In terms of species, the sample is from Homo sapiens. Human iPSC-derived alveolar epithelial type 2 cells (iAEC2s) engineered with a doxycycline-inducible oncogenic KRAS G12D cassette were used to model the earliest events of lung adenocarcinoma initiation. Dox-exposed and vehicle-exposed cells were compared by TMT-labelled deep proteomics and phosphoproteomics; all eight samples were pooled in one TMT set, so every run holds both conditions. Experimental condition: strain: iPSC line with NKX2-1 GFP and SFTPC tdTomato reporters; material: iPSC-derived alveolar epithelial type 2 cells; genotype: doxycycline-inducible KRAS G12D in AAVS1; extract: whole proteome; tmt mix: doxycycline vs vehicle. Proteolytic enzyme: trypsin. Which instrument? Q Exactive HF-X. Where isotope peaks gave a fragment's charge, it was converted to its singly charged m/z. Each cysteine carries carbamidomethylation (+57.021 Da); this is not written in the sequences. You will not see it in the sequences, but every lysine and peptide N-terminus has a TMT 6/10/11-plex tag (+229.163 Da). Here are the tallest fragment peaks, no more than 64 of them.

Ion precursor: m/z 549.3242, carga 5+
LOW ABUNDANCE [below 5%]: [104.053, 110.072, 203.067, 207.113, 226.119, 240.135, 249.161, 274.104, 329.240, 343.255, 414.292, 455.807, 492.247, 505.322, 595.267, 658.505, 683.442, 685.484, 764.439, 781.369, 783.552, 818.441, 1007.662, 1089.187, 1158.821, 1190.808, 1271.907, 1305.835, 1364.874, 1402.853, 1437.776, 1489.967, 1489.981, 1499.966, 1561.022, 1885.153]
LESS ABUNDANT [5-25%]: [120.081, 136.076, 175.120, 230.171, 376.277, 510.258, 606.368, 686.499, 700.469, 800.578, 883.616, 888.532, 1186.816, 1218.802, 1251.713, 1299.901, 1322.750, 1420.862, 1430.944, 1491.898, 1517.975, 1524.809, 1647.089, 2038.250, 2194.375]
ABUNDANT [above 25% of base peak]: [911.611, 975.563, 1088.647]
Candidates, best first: {"VKPQPPLSDAYLSGMPAKR": "99%"}
PTMs: only the fixed ones
Chemical formula: C116[13C]12H211N28[15N]3O32S
Bonds covered: 13 of 18
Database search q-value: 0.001
Measured neutral mass: 2741.585 Da
Identified fragments:
y1: 175.12
y4: 700.47
y6: 888.53
y7: 975.56
y8: 1088.65
y9: 1251.71
y10: 1322.75
y11: 1437.78
y12: 1524.81
b1: 329.24
b2: 686.50
b3: 783.55
b4: 911.61
b7: 1218.80
b8: 1305.84
b9: 1420.86
b10: 1491.90
y4-NH3: 683.44
b9-H2O: 1402.85
a2: 658.51
a4: 883.62
a7: 1190.81
int(SD): 203.07
int(PQ): 226.12
int(SDA): 274.10
int(PPLSD): 510.26
imm(M): 104.05
imm(Y): 136.08
tag ion: 230.17